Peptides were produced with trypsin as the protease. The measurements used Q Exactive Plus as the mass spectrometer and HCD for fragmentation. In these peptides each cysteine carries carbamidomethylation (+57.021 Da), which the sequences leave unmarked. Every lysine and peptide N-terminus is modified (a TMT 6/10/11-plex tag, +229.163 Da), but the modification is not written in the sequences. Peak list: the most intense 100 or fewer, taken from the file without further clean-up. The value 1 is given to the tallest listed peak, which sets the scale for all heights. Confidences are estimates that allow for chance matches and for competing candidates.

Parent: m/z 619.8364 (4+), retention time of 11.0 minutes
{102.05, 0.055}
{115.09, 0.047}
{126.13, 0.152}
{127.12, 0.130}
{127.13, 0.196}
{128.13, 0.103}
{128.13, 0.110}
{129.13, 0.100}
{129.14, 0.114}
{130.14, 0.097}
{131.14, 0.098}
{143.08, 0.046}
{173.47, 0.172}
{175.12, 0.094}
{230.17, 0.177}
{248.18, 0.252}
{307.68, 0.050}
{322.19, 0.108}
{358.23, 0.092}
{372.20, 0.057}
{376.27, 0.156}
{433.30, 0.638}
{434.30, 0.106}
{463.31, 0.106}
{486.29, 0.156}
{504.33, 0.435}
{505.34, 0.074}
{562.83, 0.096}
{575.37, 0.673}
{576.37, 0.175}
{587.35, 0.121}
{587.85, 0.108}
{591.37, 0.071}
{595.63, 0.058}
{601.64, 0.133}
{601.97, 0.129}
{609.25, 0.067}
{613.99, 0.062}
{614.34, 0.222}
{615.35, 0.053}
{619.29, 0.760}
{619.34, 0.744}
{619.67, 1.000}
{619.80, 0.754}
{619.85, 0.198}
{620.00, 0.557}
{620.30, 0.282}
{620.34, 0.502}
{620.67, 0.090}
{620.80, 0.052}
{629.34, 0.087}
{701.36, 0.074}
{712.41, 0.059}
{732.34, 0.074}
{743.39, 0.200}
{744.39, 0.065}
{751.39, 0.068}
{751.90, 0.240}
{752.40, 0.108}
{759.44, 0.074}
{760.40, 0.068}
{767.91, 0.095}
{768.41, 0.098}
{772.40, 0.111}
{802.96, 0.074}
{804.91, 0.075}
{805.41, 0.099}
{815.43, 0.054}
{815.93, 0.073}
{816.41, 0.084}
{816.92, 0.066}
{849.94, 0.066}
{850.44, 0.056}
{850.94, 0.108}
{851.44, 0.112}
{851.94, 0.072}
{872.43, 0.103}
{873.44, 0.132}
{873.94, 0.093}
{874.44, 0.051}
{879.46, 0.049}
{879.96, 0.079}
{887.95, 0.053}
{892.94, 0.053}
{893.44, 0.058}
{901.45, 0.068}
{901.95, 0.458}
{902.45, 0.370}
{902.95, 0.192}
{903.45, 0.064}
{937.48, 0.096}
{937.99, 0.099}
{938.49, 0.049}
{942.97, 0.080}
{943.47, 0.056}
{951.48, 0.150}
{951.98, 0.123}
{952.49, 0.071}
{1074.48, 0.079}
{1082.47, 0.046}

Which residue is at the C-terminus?
Lysine (K)

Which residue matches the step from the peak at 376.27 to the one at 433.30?
Spacing 57.03 -> glycine (G), residue mass 57.02.

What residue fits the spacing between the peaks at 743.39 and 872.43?
The gap equals 129.04 and corresponds to glutamate (E), which has a residue mass of 129.04.

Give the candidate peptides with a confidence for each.
#1 QQQEESDAKENGVAAGK - confident, 99%

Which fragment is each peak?
102.05 immonium E
115.09 AA-CO internal
126.13 reporter
127.12 reporter
127.13 reporter
128.13 reporter
128.13 reporter
129.13 reporter
129.14 reporter
130.14 reporter
131.14 reporter
143.08 AA internal
230.17 tag ion
358.23 b1
376.27 y1
433.30 y2
434.30 y2 isotope
486.29 b2
504.33 y3
505.34 y3 isotope
575.37 y4
576.37 y4 isotope
614.34 b3
615.35 b3 isotope
743.39 b4
744.39 b4 isotope
751.90 b9++
752.40 b9++ isotope
759.44 y11++
802.96 y12++
816.41 b10++
872.43 b5
873.44 b11++
873.94 b11++ isotope
874.44 b11++ 2nd isotope
892.94 b12-H2O++
893.44 b12-H2O++ isotope
901.95 b12++
902.45 b12++ isotope
902.95 b12++ 2nd isotope
903.45 b12++ 3rd isotope
942.97 b13-NH3++
943.47 b13-NH3++ isotope
951.48 b13++
951.98 b13++ isotope
952.49 b13++ 2nd isotope
1074.48 b7

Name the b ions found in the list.
b1, b2, b3, b4, b5, b7, b9, b10, b11, b12 and b13.

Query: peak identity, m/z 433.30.
m/z 433.30 is due to y2, that is, the last 2 residues (GK), charge 1+.

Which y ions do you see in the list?
y1, y2, y3, y4, y11 and y12.

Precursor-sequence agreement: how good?
Calculated m/z: 619.8366; error: -0.4 ppm.